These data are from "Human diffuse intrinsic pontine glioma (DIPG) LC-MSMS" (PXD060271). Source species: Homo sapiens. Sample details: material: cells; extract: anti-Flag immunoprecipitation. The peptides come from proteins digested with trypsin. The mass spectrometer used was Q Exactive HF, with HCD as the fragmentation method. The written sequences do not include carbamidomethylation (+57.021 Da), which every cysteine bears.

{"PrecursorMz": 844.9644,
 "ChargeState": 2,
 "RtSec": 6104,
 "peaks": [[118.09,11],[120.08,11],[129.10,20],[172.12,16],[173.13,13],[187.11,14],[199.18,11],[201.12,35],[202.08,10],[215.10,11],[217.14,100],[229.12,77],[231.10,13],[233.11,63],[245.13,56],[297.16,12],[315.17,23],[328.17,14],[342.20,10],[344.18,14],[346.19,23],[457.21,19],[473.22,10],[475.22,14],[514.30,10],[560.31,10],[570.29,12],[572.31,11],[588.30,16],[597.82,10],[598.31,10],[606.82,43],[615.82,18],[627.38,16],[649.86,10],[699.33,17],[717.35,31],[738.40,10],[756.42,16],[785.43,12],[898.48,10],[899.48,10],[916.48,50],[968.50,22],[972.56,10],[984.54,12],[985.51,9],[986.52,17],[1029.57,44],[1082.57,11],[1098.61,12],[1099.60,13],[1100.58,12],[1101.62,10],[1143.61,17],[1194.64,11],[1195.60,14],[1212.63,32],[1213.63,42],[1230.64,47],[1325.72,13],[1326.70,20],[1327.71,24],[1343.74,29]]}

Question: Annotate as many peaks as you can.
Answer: {"y1 +V": 118.09, "y2 +D": 233.11, "y3 +I": 346.19, "y9": 972.56, "y10 +E": 1101.62, "b2 +ML": 245.13, "b4 +TE": 475.22, "b5 +L": 588.30, "b6 +E": 717.35, "b8 +KA": 916.48, "b9 +L": 1029.57, "b10 +N": 1143.61, "b10++": 572.31, "b11 +S": 1230.64, "b11++": 615.82, "b12 +I": 1343.74, "y2-H2O": 215.10, "y7-NH3": 756.42, "b3-H2O": 328.17, "b4-H2O": 457.21, "b5-H2O": 570.29, "b6-H2O": 699.33, "b8-H2O": 898.48, "b11-H2O": 1212.63, "b11-NH3": 1213.63, "b11-H2O++": 606.82, "b12-H2O": 1325.72, "b12-NH3": 1326.70, "a2": 217.14, "a5": 560.31, "int. SI-CO": 173.13, "int. SI": 201.12, "int. NS": 202.08, "int. ID": 229.12, "int. TE": 231.10, "int. LNS-H2O": 297.16, "int. LNS": 315.17, "int. IID": 342.20, "int. LTE": 344.18, "int. TELE": 473.22, "b8-H2O M+1": 899.48, "b12-NH3 M+1": 1327.71}

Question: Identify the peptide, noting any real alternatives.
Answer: {"MLTELEKALNSIIDV": "99%"}

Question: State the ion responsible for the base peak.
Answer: You are looking at a2 at m/z 217.14, which corresponds to the first 2 residues (ML), charge 1+, minus CO.

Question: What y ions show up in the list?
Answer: y1, y2, y3, y9 and y10.

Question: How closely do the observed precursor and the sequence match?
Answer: The mass error is +4.5 ppm, as the calculated m/z is 844.9606.

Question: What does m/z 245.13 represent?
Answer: m/z 245.13 corresponds to b2, i.e. the first 2 residues (ML), charge 1+.